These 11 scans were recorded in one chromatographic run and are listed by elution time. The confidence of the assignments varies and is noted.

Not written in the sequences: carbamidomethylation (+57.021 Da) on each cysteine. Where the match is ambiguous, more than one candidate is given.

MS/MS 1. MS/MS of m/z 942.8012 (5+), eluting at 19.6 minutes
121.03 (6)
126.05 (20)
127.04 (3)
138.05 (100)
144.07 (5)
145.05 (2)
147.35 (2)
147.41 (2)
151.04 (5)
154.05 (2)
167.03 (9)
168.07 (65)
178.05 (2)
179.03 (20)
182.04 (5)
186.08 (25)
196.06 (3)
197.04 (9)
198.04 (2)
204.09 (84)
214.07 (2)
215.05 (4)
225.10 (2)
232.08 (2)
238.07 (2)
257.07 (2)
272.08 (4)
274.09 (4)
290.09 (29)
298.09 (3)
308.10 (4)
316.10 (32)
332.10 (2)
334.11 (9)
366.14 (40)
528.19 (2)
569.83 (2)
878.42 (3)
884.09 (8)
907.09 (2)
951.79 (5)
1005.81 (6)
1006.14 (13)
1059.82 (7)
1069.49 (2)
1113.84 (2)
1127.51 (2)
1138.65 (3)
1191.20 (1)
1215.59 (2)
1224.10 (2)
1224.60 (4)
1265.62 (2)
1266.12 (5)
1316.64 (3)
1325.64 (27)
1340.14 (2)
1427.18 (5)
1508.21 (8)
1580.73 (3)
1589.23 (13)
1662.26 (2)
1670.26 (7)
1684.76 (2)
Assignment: no reliable match

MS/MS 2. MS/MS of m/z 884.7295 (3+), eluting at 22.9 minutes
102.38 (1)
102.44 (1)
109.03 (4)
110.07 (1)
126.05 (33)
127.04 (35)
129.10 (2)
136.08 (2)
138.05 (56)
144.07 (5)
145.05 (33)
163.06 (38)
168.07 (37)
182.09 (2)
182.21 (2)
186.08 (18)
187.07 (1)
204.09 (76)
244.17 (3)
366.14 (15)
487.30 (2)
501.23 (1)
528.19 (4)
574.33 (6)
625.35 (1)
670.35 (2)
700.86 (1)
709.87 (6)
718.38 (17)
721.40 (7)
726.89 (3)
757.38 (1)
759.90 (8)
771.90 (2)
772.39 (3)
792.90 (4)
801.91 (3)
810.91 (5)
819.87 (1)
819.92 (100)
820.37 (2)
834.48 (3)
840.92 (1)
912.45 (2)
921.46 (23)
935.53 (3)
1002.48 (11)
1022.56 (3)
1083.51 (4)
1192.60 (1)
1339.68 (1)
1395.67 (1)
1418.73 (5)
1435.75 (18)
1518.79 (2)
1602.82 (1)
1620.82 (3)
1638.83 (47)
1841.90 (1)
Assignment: GELN(+1216.42)STLFSSRPK (highly likely)
Monoisotopic mass: 2651.1696 Da
Intensity explained: 69%
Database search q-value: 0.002
Residues whose order the peaks leave open: G1-E2, L3-N4, S10-R11, P12-K13
Assignments: Y1²⁺ = 819.92, HexNAc = 204.09, HexNAc fragment = 138.05, Y1 = 1638.83, HexNAc-2H2O = 168.07, Y2²⁺ = 921.46, HexNAc-H2O = 186.08, Y0 = 1435.75, Y0²⁺ = 718.38, HexHexNAc = 366.14, Y3²⁺ = 1002.48, y6 = 721.40, y5 = 574.33, HexNAc fragment = 144.07, Y4²⁺ = 1083.51, Hex2HexNAc = 528.19, y9 = 1022.56, y7 = 834.48, y2 = 244.17, y8 = 935.53, y1-H2O = 129.10, y4 = 487.30, Y2 = 1841.90, b2 = 187.07, y11²⁺ = 625.35, b5 = 501.23, b11 = 1192.60

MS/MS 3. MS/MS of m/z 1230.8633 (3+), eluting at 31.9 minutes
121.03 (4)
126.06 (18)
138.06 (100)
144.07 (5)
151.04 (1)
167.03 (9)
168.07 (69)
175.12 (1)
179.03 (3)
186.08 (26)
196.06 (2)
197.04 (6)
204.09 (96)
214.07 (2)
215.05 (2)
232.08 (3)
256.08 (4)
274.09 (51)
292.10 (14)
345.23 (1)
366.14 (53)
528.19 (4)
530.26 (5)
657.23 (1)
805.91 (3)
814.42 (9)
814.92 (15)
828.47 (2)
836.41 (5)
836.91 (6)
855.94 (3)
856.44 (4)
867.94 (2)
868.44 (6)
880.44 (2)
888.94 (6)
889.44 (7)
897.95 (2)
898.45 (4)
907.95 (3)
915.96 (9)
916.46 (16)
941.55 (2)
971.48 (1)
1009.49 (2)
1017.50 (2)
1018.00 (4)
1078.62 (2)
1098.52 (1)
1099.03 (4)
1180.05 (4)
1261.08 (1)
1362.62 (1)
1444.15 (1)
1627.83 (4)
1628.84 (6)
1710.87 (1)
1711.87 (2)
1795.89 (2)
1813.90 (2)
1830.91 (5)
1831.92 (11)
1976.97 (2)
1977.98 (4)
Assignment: NSSNFHLNQLQGLR with an N-glycan of about 2061 Da, composition not settled, taking the precursor as the M+2 isotope peak (highly likely)
Assignments: HexNAc fragment = 138.06, HexNAc = 204.09, HexNAc-2H2O = 168.07, HexHexNAc = 366.14, HexNAc-H2O = 186.08, Y1²⁺ isotope = 916.46, Y0²⁺ isotope = 814.92, Y1 isotope = 1831.92, Y1²⁺ = 915.96, Y0²⁺ = 814.42, Y0 isotope = 1628.84, Y1 = 1830.91, HexNAc fragment = 144.07, Y1+Fuc isotope = 1977.98, Y2²⁺ isotope = 1018.00, Hex2HexNAc = 528.19, Y0 = 1627.83, y7 = 828.47, Y1+Fuc = 1976.97, Y2²⁺ = 1017.50, y8 = 941.55, y9 = 1078.62, y1 = 175.12, y3 = 345.23, Y3²⁺ = 1098.52

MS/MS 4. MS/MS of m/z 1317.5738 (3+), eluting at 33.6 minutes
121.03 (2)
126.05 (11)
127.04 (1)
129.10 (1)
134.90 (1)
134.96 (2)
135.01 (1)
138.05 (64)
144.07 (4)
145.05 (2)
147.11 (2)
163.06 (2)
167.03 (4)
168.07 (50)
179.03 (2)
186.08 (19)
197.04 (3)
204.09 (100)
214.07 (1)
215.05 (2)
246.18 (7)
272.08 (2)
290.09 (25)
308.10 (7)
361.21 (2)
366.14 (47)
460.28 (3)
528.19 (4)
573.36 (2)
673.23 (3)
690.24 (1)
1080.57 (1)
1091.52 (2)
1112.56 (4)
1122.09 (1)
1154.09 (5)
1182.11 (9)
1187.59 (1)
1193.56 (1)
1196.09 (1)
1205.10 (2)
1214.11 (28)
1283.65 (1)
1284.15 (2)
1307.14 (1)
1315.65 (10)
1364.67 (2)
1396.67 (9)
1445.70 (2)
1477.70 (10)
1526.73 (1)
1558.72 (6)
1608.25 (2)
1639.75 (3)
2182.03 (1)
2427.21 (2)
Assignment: IN(+1726.59)VSYTGERPSSNM(+15.99)VIVDVK (highly likely)
Monoisotopic mass: 3949.7131 Da
Intensity explained: 83%
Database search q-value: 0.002
Residues whose order the peaks leave open: I1-V15
Assignments: HexNAc = 204.09, HexNAc fragment = 138.05, HexNAc-2H2O = 168.07, HexHexNAc = 366.14, Y1²⁺ = 1214.11, NeuGc-H2O = 290.09, HexNAc-H2O = 186.08, Y2²⁺ = 1315.65, Y4²⁺ = 1477.70, Y3²⁺ = 1396.67, NeuGc = 308.10, y2 = 246.18, Y5²⁺ = 1558.72, Hex2HexNAc = 528.19, Y0²⁺ = 1112.56, HexNAc fragment = 144.07, y4 = 460.28, y3 = 361.21, Y1 = 2427.21, y1 = 147.11, y5 = 573.36, y1-H2O = 129.10

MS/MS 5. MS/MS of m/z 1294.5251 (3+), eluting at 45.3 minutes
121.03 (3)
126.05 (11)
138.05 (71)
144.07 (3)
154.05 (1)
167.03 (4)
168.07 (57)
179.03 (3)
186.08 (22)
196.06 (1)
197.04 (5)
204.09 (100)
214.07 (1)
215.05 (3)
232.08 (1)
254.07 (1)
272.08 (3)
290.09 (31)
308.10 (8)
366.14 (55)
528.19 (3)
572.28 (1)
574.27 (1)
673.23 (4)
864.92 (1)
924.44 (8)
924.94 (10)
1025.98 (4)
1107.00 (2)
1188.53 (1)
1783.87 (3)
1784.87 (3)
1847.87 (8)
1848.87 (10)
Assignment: not identified

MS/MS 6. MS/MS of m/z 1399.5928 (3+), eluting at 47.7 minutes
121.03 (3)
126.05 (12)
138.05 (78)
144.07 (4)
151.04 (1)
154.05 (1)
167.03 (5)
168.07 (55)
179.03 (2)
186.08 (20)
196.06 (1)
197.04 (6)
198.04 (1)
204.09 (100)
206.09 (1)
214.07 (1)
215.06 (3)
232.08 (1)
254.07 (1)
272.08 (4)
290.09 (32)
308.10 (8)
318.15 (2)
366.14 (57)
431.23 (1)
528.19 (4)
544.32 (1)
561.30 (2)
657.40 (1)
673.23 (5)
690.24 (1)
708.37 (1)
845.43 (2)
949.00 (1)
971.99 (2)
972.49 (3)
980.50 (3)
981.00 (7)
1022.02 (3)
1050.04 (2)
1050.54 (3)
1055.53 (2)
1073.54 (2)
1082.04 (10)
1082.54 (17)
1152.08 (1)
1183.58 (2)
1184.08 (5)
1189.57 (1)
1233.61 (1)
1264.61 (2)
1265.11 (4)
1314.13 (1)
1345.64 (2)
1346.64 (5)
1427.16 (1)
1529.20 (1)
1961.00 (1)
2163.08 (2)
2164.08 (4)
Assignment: GLM(+15.99)LLLN(+2236.76)DTQHFSNNVK (highly likely)
Monoisotopic mass: 4195.7507 Da
Intensity explained: 83%
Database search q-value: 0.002
Residues whose order the peaks leave open: G1-M3, D8-Q10, S13-K17
Assignments: HexNAc = 204.09, HexNAc fragment = 138.05, HexHexNAc = 366.14, HexNAc-2H2O = 168.07, NeuGc-H2O = 290.09, HexNAc-H2O = 186.08, Y1²⁺ isotope = 1082.54, Y1²⁺ = 1082.04, NeuGc = 308.10, Y2²⁺ isotope = 1184.08, Hex2HexNAc = 528.19, Y1 isotope = 2164.08, HexNAc fragment = 144.07, Y3²⁺ isotope = 1265.11, Y0²⁺ = 980.50, Y1 = 2163.08, Y2²⁺ = 1183.58, y7 = 845.43, y5 = 561.30, Y4²⁺ = 1345.64, b3 = 318.15, Y3²⁺ = 1264.61, b5 = 544.32, b4 = 431.23, y6 = 708.37, y10 = 1189.57, b6 = 657.40

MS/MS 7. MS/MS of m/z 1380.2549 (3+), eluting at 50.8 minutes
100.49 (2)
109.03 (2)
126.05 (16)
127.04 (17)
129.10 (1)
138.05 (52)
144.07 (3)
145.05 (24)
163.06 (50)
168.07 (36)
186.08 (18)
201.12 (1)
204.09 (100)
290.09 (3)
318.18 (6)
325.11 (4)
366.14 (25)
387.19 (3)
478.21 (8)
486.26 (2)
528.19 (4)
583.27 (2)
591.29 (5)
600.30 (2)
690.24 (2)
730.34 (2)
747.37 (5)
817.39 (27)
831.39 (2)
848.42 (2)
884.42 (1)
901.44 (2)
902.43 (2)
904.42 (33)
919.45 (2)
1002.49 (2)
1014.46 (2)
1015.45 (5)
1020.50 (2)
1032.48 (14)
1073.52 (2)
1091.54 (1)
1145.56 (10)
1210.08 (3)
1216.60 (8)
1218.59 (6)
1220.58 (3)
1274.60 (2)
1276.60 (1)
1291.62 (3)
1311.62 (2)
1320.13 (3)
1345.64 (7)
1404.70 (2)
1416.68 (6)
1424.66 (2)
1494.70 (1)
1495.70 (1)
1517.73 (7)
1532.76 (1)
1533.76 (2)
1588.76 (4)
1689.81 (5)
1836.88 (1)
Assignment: SLGEVN(+1702.58)FTATAEALQSPELCGNK (highly likely)
Monoisotopic mass: 4137.7452 Da
Intensity explained: 77%
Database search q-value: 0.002
Residues whose order the peaks leave open: S1-L2, G3-E4, P17-E18, G21-K23
Assignments: HexNAc = 204.09, HexNAc fragment = 138.05, HexNAc-2H2O = 168.07, y8 = 904.42, y7 = 817.39, HexHexNAc = 366.14, HexNAc-H2O = 186.08, y9 = 1032.48, y10 = 1145.56, y4 = 478.21, y11 = 1216.60, y12 = 1345.64, y14 = 1517.73, y13 = 1416.68, y3 = 318.18, Y0²⁺ = 1218.59, b7 = 747.37, y16 = 1689.81, y5 = 591.29, y9-NH3 = 1015.45, Hex2HexNAc = 528.19, y15 = 1588.76, Y1²⁺ = 1320.13, HexNAc fragment = 144.07, b12 = 1220.58, b4 = 387.19, b13 = 1291.62, b9 = 919.45, b5 = 486.26, b7-NH3 = 730.34, b8-NH3 = 831.39, b14 = 1404.70, b6-NH3 = 583.27, y9-H2O = 1014.46, b9-H2O = 901.44, b8 = 848.42, b6 = 600.30, b11-H2O = 1073.52, b10 = 1020.50, b9-NH3 = 902.43, b15 isotope = 1533.76, b10-H2O = 1002.49, b15 = 1532.76, y17 = 1836.88, b2 = 201.12, y1-H2O = 129.10, b11 = 1091.54

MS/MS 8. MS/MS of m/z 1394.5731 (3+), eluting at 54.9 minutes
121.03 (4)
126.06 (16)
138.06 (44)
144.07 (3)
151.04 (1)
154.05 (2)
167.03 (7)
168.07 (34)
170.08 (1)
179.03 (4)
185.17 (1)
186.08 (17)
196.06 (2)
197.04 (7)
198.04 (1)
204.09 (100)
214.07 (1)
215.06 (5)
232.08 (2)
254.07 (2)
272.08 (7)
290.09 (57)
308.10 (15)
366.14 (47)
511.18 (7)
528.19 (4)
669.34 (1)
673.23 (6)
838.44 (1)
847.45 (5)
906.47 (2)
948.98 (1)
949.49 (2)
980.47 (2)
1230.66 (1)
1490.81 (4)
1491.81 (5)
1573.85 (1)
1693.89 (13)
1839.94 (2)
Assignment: none found

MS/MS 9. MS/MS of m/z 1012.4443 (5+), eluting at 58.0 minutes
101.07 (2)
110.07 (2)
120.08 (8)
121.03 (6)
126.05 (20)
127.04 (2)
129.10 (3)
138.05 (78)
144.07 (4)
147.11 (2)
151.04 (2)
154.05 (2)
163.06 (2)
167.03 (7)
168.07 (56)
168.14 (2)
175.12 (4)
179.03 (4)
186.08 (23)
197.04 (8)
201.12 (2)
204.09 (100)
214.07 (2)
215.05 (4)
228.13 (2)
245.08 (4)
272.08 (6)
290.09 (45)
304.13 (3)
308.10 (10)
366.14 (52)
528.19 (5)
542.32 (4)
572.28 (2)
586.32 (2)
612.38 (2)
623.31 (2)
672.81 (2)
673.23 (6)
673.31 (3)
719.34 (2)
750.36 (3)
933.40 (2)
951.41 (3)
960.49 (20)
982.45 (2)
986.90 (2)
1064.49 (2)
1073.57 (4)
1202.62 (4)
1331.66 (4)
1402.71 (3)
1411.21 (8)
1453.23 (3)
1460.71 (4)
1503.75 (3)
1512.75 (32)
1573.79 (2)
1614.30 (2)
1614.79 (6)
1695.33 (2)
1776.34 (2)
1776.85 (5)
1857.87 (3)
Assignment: unidentified

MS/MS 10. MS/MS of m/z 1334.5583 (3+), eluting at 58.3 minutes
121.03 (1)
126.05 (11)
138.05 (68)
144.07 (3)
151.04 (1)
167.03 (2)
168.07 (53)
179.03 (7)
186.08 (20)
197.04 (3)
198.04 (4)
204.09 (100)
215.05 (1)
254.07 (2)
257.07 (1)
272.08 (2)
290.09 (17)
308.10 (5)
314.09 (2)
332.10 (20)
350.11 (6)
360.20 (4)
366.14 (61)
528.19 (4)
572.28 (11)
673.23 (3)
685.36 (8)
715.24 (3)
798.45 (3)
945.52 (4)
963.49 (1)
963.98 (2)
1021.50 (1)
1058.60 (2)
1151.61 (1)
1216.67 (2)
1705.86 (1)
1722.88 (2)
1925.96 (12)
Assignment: YTGN(+2277.79)ASALFILPDQGR picked at isotope +1 (highly likely)
Monoisotopic mass: 3999.6625 Da
Intensity explained: 85%
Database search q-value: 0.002
Residues whose order the peaks leave open: Y1-A5, S6-A7, P12-D13, Q14-R16
Assignments: HexNAc = 204.09, HexNAc fragment = 138.05, HexHexNAc = 366.14, HexNAc-2H2O = 168.07, HexNAc-H2O = 186.08, NeuGc-H2O = 290.09, Y1 = 1925.96, y5 = 572.28, y6 = 685.36, NeuGc = 308.10, y3 = 360.20, y8 = 945.52, Hex2HexNAc = 528.19, HexNAc fragment = 144.07, y7 = 798.45, Y0 = 1722.88, y11 = 1216.67, y9 = 1058.60, Y1²⁺ isotope = 963.98, b11 = 1151.61, Y1²⁺ = 963.49, b10-NH3 = 1021.50

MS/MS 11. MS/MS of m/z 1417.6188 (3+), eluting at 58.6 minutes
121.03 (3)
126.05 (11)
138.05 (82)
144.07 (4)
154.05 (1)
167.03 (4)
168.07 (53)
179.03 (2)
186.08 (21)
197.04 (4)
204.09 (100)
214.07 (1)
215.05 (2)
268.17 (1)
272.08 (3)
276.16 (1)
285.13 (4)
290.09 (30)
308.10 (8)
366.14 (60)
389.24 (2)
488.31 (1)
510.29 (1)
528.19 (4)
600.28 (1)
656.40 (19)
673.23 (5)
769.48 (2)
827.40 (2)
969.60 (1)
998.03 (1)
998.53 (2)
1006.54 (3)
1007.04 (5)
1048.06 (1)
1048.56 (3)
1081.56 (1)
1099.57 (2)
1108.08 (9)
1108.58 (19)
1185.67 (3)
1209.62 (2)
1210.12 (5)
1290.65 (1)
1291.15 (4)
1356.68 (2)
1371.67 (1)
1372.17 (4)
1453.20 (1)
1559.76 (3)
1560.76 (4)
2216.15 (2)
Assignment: FHSDLN(+2236.76)ISESLIPAVIEK picked at isotope +2 (highly likely)
Monoisotopic mass: 4247.8249 Da
Intensity explained: 89%
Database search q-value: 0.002
Residues whose order the peaks leave open: F1-H2, S3-L5, N6-I7, S8-E9, S10-L11, P13-A14, E17-K18
Assignments: HexNAc = 204.09, HexNAc fragment = 138.05, HexHexNAc = 366.14, HexNAc-2H2O = 168.07, NeuGc-H2O = 290.09, HexNAc-H2O = 186.08, y6 = 656.40, Y1²⁺ isotope = 1108.58, Y1²⁺ = 1108.08, NeuGc = 308.10, Y0²⁺ isotope = 1007.04, Y2²⁺ isotope = 1210.12, Y3²⁺ isotope = 1291.15, HexNAc fragment = 144.07, Hex2HexNAc = 528.19, Y4²⁺ isotope = 1372.17, b2 = 285.13, Y0²⁺ = 1006.54, y11 = 1185.67, y3 = 389.24, Y2²⁺ = 1209.62, y7 = 769.48, b7 = 827.40, b12 = 1356.68, int(PAV) = 268.17, y9 = 969.60, Y3²⁺ = 1290.65, y2 = 276.16, Y4²⁺ = 1371.67, int(PAVIE) = 510.29, y4 = 488.31, b5 = 600.28

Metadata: The sample analysed here came from Mus musculus. Sample details: material: blood plasma. Enzyme: trypsin. Which fragmentation method? HCD.